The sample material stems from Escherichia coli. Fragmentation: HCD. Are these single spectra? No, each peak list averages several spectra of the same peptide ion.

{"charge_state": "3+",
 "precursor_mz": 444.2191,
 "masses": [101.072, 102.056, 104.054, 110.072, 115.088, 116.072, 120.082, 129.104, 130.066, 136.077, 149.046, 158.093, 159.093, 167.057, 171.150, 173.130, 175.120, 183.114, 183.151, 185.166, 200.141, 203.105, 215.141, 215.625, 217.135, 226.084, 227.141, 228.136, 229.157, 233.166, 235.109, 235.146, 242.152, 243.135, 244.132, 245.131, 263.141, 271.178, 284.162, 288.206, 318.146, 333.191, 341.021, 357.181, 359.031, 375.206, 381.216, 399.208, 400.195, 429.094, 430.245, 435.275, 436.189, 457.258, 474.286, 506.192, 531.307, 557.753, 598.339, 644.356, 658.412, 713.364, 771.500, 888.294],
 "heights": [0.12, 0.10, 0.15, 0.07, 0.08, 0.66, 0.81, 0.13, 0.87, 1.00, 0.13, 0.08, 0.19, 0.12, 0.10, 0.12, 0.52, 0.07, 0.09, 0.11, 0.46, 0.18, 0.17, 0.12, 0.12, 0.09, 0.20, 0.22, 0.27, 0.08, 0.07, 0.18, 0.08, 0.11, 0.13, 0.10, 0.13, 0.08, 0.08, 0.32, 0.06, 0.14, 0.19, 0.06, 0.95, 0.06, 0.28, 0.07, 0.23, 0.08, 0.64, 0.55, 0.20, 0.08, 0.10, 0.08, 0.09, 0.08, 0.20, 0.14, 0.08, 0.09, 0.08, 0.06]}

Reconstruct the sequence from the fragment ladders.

Neutral precursor mass: 1329.635 Da, from m/z 444.2191 at charge 3+.

The y ladder begins at 19.018 (water plus a proton) and is read from the C-terminus:
y1 175.120: +156.102 = R
y2 288.206: +113.086 = L/I
y3 435.275: +147.069 = F
y4 598.339: +163.064 = Y
y5 713.364: +115.025 = D
Going from the last y ion to the whole peptide (MH+): 617.28 = residues not identified by this step

b series read N-terminus first; origin at a proton (1.007):
b2 228.136: +227.129 = a gap (could be A + R, or L/I + N, or Q + V, in either order)
b3 375.206: +147.070 = F

The complement of y 713.364 lies 243.08 from b 375.206: a gap (could be D + Q, or E + N, in either order)

These singly charged ions give only part of the sequence: (227.129 Da)F(243.08 Da)DYFLR. Mass does not tell L from I, so L stands for either.

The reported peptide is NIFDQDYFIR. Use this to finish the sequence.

227.129: NI, 227.127 by calculation
243.08: DQ, 243.086 by calculation
Peptide mass: 1329.635 Da (calculated).

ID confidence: 99%
What each peak is:
Q immonium	101.072
F immonium	120.082
Y immonium	136.077
y1-NH3	158.093
y1	175.120
a2	200.141
b2	228.136
y2-NH3	271.178
y2	288.206
b3	375.206
y3	435.275
int. FDQD	506.192
y4	598.339
y5	713.364